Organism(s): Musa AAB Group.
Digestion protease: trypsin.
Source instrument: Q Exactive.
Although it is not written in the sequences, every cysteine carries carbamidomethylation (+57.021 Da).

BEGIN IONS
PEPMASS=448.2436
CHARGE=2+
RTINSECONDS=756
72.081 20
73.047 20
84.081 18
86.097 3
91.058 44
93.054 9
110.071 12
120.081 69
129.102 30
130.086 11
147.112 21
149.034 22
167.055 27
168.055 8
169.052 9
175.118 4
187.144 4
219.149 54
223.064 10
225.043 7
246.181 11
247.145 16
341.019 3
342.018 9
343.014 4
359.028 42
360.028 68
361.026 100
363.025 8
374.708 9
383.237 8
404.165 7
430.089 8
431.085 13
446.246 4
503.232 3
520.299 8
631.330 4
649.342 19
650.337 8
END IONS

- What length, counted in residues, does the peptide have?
  Residues: 7.

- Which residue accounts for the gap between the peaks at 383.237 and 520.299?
  The gap comes to 137.062. The residue that fits is histidine (H), residue mass 137.059.

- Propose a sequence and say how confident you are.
  FVEHHVK
Assignment confidence: 99%

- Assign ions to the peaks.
  72.081 -> Imm-V; 84.081 -> Imm-K-NH3; 110.071 -> Imm-H; 120.081 -> Imm-F; 129.102 -> y1-H2O; 130.086 -> y1-NH3; 147.112 -> y1; 219.149 -> a2; 246.181 -> y2; 247.145 -> b2; 374.708 -> y6^2; 383.237 -> y3; 404.165 -> internal-EHH; 503.232 -> internal-VEHH; 520.299 -> y4; 631.330 -> y5-H2O; 649.342 -> y5

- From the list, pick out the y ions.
  y1, y2, y3, y4, y5 and y6.

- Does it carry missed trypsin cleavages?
  None.